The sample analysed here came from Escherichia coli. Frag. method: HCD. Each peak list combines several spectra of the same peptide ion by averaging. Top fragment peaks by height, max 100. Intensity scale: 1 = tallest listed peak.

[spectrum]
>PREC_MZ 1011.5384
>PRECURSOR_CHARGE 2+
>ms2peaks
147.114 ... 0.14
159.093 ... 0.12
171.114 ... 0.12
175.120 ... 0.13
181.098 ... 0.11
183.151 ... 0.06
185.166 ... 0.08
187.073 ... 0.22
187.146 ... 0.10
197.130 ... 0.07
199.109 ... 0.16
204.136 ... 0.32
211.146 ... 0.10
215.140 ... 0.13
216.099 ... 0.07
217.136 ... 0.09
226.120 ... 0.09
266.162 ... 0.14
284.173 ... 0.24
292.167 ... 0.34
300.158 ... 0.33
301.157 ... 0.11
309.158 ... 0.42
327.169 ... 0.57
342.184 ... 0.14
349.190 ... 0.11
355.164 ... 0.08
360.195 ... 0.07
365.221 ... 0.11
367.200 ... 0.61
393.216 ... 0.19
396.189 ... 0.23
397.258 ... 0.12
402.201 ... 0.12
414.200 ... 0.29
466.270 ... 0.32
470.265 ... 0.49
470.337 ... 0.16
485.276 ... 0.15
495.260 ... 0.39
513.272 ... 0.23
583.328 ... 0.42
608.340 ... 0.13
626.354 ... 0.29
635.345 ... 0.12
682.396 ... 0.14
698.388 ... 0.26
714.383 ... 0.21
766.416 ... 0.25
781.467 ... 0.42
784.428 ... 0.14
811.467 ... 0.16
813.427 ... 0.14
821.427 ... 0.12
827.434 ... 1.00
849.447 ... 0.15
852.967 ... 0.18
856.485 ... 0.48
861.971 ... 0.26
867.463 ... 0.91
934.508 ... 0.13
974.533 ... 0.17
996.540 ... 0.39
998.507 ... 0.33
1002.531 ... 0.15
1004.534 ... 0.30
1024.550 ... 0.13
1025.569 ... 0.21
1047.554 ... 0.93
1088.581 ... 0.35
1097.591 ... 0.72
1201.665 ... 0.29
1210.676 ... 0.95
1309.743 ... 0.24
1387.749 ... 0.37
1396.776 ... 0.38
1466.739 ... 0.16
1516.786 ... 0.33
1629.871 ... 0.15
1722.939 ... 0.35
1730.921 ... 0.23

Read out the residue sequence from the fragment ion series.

The neutral mass calculated from the precursor m/z 1011.5384 and charge 2+ is 2021.062 Da.

y series, C-terminal residue first, counted from water plus a proton (19.018):
y1 147.114: +128.096 = K
y2 284.173: +137.059 = H
y3 397.258: +113.085 = L/I
y(n) 698.388: +301.130 = residues not identified by this step
y(n) 811.467: +113.079 = L/I
y(n) 974.533: +163.066 = Y
y(n) 1088.581: +114.048 = N
y(n) 1201.665: +113.084 = L/I
y(n) 1387.749: +186.084 = W
y(n) 1516.786: +129.037 = E
y(n) 1629.871: +113.085 = L/I
y(n) 1730.921: +101.050 = T
From the end of the y ladder to the whole peptide (MH+): 291.15 = a gap that may be K + Y (this step gives no order)

b-ion ladder, read starting at the N-terminus, from a single proton (1.007):
b2 292.167: +291.160 = a gap that may be K + Y (this step gives no order)
b3 393.216: +101.049 = T
b5 635.345: +242.129 = a gap that may be E + L/I, or K + N (this step gives no order)
b6 821.427: +186.082 = W
b7 934.508: +113.081 = L/I

The steps fix [gap 291.160]TLEWLNYL[gap 301.130]LHK, where a mass stands for residues that they leave open. L stands for leucine or isoleucine, which have the same mass.

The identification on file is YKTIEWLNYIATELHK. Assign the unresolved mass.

291.160: YK, 291.158 by calculation
301.130: ATE, 301.127 by calculation
Whole peptide: calculated 2021.062 Da, measured 2021.062.

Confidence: 0.99
Peak labels:
y1+: 147.114
immonium W: 159.093
y2-H2O+: 266.162
y2+: 284.173
b2+: 292.167
a3+: 365.221
b3+: 393.216
y3+: 397.258
b5+: 635.345
y6+: 698.388
y7+: 811.467
b13++: 813.427
b6+: 821.427
b7+: 934.508
y8+: 974.533
precursor-H2O++: 1002.531
y9+: 1088.581
y10+: 1201.665
y11+: 1387.749
y12+: 1516.786
y13+: 1629.871
y14+: 1730.921